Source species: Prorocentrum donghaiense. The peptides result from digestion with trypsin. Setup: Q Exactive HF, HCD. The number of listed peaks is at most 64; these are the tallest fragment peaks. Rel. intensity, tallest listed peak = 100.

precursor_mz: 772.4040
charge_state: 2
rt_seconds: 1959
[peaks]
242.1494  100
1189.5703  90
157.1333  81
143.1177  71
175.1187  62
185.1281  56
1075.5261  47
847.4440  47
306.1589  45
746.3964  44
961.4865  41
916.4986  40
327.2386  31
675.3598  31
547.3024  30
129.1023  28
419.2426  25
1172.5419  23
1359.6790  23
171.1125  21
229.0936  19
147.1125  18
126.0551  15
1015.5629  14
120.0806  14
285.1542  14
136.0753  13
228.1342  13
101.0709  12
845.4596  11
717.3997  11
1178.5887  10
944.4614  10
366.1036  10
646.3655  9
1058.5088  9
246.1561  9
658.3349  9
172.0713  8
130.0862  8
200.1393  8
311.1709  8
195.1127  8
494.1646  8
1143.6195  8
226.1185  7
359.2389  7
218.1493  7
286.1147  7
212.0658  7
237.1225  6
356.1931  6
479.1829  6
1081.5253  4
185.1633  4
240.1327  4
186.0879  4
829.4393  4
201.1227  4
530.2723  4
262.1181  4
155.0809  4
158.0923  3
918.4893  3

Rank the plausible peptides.
AIGINNNTAQQIMR (99%)

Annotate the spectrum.
b3: 242.1494
y10: 1189.5703
a2: 157.1333
int(IG-28): 143.1177
y1: 175.1187
b2: 185.1281
y9: 1075.5261
y7: 847.4440
y2: 306.1589
y6: 746.3964
y8: 961.4865
y5: 675.3598
y4: 547.3024
y3: 419.2426
y10-17: 1172.5419
y12: 1359.6790
int(IG): 171.1125
int(NN): 229.0936
int(GIN): 285.1542
int(IN): 228.1342
Q immonium: 101.0709
y8-17: 944.4614
y9-17: 1058.5088
y5-17: 658.3349
int(IN-28): 200.1393
y7-18: 829.4393
y4-17: 530.2723
y1-17: 158.0923